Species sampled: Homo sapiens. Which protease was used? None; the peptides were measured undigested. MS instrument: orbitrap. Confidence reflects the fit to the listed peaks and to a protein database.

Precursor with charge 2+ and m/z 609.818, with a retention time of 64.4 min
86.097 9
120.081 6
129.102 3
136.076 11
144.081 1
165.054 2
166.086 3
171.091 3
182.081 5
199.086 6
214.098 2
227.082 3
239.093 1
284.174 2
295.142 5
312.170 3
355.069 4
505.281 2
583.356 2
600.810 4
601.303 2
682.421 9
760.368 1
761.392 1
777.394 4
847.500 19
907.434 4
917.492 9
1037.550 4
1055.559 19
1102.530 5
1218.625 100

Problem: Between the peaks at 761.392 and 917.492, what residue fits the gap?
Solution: The separation is 156.100, consistent with arginine (R) at residue mass 156.101.

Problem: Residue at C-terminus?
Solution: Y, that is, tyrosine.

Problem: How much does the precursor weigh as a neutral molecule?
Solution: The neutral mass is 1217.621 Da, from (m/z − 1.00728) × 2.

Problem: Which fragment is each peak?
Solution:
mz,ion
86.097,immonium L/I
120.081,immonium F
136.076,immonium Y
182.081,y1
600.810,precursor-H2O 2+
601.303,precursor-NH3 2+
760.368,b6-NH3
761.392,y5
777.394,b6
907.434,b7-NH3
917.492,y6
1037.550,b8
1102.530,y8-NH3
1218.625,precursor

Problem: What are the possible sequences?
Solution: VSDRYRFLY [99%]

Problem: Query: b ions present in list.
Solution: b6 and b8.

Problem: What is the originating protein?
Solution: Carbohydrate sulfotransferase 14 (CHST14, Q8NCH0), residues 143 to 151.

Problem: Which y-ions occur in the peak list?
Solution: y1, y5 and y6.